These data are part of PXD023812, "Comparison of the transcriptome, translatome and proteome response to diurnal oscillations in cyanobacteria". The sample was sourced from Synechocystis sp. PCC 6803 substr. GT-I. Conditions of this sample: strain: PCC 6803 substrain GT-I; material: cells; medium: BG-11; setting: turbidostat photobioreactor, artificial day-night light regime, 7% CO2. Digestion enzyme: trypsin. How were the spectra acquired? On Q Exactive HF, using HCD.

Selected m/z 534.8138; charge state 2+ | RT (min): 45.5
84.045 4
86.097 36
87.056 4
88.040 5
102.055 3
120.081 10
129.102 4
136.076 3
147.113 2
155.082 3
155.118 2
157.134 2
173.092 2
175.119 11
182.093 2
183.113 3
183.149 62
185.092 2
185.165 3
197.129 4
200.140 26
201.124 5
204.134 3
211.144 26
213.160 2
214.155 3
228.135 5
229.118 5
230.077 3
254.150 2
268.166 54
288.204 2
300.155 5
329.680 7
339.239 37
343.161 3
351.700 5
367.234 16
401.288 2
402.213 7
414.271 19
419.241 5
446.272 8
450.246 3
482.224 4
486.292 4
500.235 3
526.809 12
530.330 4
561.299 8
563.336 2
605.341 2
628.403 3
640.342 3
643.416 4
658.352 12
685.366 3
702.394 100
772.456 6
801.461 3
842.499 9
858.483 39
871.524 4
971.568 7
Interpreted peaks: [(86.097, "imm(L/I)"), (120.081, "imm(F)"), (175.119, "y1"), (183.149, "a2"), (185.092, "internal PS"), (197.129, "internal VP"), (211.144, "b2"), (254.150, "internal GVP"), (268.166, "b3"), (339.239, "a4"), (351.700, "y6²⁺"), (367.234, "b4"), (402.213, "y3-NH3"), (419.241, "y3"), (446.272, "b5-H2O"), (486.292, "y9²⁺"), (605.341, "y5"), (685.366, "y6-NH3"), (702.394, "y6"), (801.461, "y7"), (858.483, "y8"), (971.568, "y9")]
Ranking:
  PIGVPSVPFR | confident
PTMs: none | Elemental formula: C51H81N13O12 | Organism: Synechocystis sp. | Measured neutral mass: 1067.613 Da